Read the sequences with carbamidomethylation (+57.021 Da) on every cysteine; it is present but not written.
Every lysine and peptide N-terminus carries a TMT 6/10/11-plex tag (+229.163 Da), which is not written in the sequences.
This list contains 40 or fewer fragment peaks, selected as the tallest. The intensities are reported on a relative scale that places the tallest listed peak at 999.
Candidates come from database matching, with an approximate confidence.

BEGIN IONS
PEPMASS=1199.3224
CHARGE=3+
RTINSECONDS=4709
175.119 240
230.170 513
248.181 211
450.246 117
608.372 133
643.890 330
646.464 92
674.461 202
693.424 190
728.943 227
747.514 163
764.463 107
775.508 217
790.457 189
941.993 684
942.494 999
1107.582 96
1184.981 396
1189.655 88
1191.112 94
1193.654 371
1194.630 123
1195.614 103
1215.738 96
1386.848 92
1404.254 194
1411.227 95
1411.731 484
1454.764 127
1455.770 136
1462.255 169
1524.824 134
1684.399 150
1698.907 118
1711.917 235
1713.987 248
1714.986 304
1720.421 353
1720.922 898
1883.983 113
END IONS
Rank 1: SKTPLTEAVAAADSQGRFLSSTELQVAFGR [90%]
Modifications: only the fixed ones; Molecular formula: C152[13C]8H261N41[15N]2O50; Calculated mass: 3594.9412 Da; Explained intensity: 61%; Backbone bonds with an ion: 13 of 29; Protein match: C-phycocyanin alpha subunit (cpcA1, P13530); Residues: 2-31; Stretches of unproven order: S1-K2, P4-E7, A12-D13, S14-R17, F18-S20, S21-E23, L24-V26, A27-G29
Peak labels: 175.119: y1 | 230.170: whole tag | 450.246: y4 | 608.372: b7(2+) | 643.890: b8(2+) | 646.464: a2 | 674.461: b2 | 693.424: b9(2+) | 728.943: b10(2+) | 747.514: a3 | 764.463: b11(2+) | 775.508: b3 | 790.457: y7 | 941.993: y17(2+) | 942.494: y17(2+) isotope | 1107.582: y10 | 1191.112: y23(2+) | 1193.654: prec-NH3(3+) | 1215.738: b7 | 1411.227: y27(2+) | 1454.764: y13 | 1455.770: y13 isotope | 1713.987: b13 | 1714.986: b13 isotope

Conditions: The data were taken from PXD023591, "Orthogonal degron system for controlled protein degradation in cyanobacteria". Source species: Synechococcus elongatus PCC 7942 = FACHB-805. Experimental condition: strain: PCC 7942; method: TMT labelling, nanoLC-MS/MS Q Exactive HF-X, HCD DDA; mixed conditions: uninduced, 2 h induced, 4 h induced degron system (3 replicates each). Digestion: trypsin.